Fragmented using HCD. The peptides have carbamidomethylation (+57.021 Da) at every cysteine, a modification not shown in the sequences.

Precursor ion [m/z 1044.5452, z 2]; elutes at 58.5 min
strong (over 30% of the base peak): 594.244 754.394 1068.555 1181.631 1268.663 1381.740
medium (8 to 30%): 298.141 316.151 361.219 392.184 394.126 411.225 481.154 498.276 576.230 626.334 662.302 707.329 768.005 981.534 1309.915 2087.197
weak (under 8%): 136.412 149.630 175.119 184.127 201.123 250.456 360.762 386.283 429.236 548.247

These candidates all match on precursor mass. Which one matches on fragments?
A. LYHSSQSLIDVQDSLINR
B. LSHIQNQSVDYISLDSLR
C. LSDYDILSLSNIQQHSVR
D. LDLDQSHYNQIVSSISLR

C, sequence LSDYDILSLSNIQQHSVR.

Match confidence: near certain
Peak assignments: y1 at 175.119, y3 at 361.219, y4 at 498.276, y5 at 626.334, y6 at 754.394, y8 at 981.534, y9 at 1068.555, y10 at 1181.631, y11 at 1268.663, y12 at 1381.740, b2 at 201.123, b3 at 316.151, b5 at 594.244, b6 at 707.329, b3-18 at 298.141, b5-18 at 576.230, int. YDI at 392.184, int. DYD at 394.126, int. DILS at 429.236, int. SDYD at 481.154